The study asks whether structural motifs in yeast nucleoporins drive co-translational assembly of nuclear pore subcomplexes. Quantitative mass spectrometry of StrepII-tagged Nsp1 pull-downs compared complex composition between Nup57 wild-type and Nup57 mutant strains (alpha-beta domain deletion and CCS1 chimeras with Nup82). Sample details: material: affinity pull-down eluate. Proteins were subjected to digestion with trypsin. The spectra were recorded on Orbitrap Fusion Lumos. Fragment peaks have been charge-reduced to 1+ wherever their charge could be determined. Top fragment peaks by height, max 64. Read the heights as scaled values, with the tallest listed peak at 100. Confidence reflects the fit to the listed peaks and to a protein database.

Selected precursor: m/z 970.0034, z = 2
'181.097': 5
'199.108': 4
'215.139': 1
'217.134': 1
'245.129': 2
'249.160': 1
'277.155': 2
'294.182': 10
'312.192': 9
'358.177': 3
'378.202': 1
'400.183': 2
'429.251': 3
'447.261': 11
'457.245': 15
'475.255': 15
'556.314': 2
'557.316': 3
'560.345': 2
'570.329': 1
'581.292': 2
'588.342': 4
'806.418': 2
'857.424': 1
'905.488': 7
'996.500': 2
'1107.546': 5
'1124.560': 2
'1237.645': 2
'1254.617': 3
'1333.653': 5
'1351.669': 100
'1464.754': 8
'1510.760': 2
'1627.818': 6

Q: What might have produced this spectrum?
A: PTLYIPFSDVSMVNISR (prob. 99%)

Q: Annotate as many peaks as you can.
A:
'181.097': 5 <b2-H2O>
'199.108': 4 <b2>
'215.139': 1 <int. TL>
'217.134': 1 <int. PF-CO>
'245.129': 2 <int. PF>
'249.160': 1 <int. LY-CO>
'277.155': 2 <int. LY>
'294.182': 10 <b3-H2O>
'312.192': 9 <b3>
'358.177': 3 <none>
'378.202': 1 <int. TLY>
'400.183': 2 <none>
'429.251': 3 <none>
'447.261': 11 <a4>
'457.245': 15 <b4-H2O>
'475.255': 15 <b4>
'556.314': 2 <none>
'557.316': 3 <none>
'560.345': 2 <a5>
'570.329': 1 <b5-H2O>
'581.292': 2 <none>
'588.342': 4 <b5>
'806.418': 2 <y7>
'857.424': 1 <none>
'905.488': 7 <y8>
'996.500': 2 <none>
'1107.546': 5 <y10>
'1124.560': 2 <none>
'1237.645': 2 <none>
'1254.617': 3 <y11>
'1333.653': 5 <b12-H2O>
'1351.669': 100 <b12>
'1464.754': 8 <y13>
'1510.760': 2 <none>
'1627.818': 6 <y14>

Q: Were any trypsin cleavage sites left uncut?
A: Count: 0.

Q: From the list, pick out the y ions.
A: y7, y8, y10, y11, y13 and y14.

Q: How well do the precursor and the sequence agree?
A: Theory gives m/z 970.0033; the error is then +0.1 ppm.

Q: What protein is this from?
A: FACT complex subunit POB3 (POB3, Q04636), residues 408 to 424.